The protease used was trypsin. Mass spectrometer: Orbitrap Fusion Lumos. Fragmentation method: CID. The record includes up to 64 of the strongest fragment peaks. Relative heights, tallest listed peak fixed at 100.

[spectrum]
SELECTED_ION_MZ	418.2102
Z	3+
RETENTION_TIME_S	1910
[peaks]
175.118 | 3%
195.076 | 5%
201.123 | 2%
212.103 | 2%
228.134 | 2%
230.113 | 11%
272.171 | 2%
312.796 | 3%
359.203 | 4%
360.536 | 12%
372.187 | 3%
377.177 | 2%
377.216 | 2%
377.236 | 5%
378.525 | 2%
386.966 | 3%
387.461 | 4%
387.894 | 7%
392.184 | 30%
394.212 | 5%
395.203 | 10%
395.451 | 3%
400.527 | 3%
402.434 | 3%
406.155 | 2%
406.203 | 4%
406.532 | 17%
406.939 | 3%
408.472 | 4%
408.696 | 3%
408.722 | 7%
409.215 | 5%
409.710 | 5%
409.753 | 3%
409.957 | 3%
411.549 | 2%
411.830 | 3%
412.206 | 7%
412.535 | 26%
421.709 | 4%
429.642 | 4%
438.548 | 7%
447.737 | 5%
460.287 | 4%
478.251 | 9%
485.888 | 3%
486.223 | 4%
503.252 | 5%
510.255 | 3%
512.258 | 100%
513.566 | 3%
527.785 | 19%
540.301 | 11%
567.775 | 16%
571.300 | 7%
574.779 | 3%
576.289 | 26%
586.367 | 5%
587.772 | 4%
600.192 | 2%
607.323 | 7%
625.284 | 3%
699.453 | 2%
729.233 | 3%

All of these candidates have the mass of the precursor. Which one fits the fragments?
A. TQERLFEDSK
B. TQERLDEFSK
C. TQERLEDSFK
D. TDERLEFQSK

Option: B; peptide: TQERLDEFSK. Matched fragment ions of the b and y series: 5 for A, 7 for B, 5 for C and 1 for D.

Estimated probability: 95%
Peak assignments: 510.255 [y4], 625.284 [y5], 447.737 [y7++], 512.258 [y8++], 576.289 [y9++], 230.113 [b2], 372.187 [b6++], 503.252 [y8-H2O++], 567.775 [y9-NH3++], 212.103 [b2-H2O], 412.206 [prec-H2O+++], 412.535 [prec-NH3+++]